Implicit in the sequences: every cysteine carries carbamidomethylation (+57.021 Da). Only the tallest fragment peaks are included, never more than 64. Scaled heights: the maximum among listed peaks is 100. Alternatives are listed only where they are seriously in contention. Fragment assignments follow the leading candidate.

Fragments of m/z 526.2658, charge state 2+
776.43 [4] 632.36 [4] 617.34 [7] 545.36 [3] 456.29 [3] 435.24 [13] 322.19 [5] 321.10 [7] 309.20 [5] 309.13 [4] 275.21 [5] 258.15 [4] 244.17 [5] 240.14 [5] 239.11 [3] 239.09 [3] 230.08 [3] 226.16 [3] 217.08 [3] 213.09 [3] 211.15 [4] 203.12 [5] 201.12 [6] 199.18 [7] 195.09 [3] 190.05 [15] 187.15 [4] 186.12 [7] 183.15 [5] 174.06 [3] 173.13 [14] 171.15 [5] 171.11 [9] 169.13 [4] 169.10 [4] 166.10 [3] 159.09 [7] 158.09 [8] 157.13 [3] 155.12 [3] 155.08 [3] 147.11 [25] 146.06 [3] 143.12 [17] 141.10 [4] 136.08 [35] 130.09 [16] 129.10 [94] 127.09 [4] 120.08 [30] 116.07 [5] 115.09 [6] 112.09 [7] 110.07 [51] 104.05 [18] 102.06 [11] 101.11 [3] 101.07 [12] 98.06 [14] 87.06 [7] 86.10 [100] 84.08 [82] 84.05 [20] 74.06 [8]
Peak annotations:
m/z 86.10: imm L/I
m/z 129.10: y1-18
m/z 84.08: imm K-17
m/z 147.11: y1
m/z 84.05: imm E-18
m/z 104.05: imm M
m/z 130.09: y1-17
m/z 190.05: b1
m/z 102.06: imm E
m/z 321.10: b2
m/z 275.21: y2
m/z 632.36: y5
m/z 101.11: imm K
Top candidate: (+42.01)-M(+15.99)MVEDIKK (65%); or (+42.01)-MM(+15.99)VEDIKK (35%)

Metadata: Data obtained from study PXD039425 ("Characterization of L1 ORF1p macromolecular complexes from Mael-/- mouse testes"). Sample source (organism): Mus musculus. Recorded for this sample: strain: C57BL/6; material: testis extract; genotype: Mael knockout; time: 3 months of age; treatment: anti-ORF1p immunoprecipitation; rnase treatment: none. The digestion used trypsin. Fragmentation was carried out by HCD, with Q Exactive as the instrument.